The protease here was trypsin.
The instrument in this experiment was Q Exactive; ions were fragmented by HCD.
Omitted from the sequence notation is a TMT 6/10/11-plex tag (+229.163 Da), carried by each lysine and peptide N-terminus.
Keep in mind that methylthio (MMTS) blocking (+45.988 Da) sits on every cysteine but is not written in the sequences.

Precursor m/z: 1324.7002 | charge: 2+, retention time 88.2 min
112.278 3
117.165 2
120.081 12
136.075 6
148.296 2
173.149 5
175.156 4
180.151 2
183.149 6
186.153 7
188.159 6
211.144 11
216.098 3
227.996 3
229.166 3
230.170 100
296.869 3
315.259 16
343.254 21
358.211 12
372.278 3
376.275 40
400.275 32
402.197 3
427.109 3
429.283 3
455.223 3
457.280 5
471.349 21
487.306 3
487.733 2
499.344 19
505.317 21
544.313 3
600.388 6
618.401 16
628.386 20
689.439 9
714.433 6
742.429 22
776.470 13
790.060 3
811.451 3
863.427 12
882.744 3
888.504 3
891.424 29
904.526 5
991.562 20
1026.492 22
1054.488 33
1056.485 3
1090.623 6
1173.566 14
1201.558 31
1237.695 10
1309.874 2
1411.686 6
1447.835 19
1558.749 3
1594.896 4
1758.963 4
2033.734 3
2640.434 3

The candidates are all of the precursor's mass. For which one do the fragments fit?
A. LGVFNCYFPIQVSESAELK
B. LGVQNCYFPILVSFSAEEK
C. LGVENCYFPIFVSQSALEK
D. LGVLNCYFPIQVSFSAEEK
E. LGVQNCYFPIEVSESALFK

The answer is C.

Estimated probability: 99%
Annotation:
imm. F 120.081
imm. Y 136.075
internal-PI-CO 183.149
internal-PI 211.144
internal-SQ 216.098
intact tag 230.170
a1 315.259
b1 343.254
internal-FPI 358.211
a2 372.278
y1 376.275
b2 400.275
internal-VSQS 402.197
internal-NCY 427.109
internal-PIFV 457.280
a3 471.349
y2-H2O 487.306
b3 499.344
y2 505.317
internal-PIFVS 544.313
y3-H2O 600.388
y3 618.401
b4 628.386
y4 689.439
a5 714.433
b5 742.429
y5 776.470
a6 863.427
b6 891.424
y6 904.526
y7 991.562
a7 1026.492
b7 1054.488
y8 1090.623
a8 1173.566
b8 1201.558
y9 1237.695
b10 1411.686
y11 1447.835
b11 1558.749
y12 1594.896